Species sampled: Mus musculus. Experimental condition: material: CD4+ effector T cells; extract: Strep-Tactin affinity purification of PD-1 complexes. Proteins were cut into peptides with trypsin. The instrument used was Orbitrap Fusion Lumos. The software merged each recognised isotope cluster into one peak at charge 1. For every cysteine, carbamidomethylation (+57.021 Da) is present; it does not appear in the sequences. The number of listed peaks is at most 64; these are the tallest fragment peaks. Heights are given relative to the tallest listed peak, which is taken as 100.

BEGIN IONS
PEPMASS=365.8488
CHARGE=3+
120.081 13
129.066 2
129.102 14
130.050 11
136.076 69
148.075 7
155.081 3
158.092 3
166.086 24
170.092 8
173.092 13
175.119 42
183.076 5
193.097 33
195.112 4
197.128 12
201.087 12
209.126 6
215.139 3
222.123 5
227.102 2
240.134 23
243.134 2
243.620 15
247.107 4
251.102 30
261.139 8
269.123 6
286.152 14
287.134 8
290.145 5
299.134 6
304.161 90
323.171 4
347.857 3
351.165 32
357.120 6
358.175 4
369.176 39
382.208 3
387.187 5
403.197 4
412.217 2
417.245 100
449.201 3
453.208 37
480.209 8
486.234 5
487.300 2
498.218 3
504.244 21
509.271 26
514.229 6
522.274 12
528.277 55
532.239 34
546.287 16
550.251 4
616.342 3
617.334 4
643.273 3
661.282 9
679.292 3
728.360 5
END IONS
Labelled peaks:
- y1 +R, 175.119
- y2 +E, 304.161
- y3 +I, 417.245
- y3++, 209.126
- y4 +E, 546.287
- b3 +EKE, 387.187
- b4 +Y, 550.251
- b5 +E, 679.292
- y1-NH3, 158.092
- y2-H2O, 286.152
- y2-NH3, 287.134
- y4-H2O, 528.277
- b2-H2O, 240.134
- b3-H2O, 369.176
- b4-H2O, 532.239
- b5-H2O, 661.282
- int EI-CO, 215.139
- int EI, 243.134
- Imm-Y, 136.076
Candidate: EKEYEIER (near certain)
Modifications: none; Formula: C47H74N12O18; Calculated mass: 1094.5244 Da; Mass error: +0.2 ppm; Explained intensity: 55%; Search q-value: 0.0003; Source protein: Desmoplakin (Dsp, E9Q557); Protein's organism: Mus musculus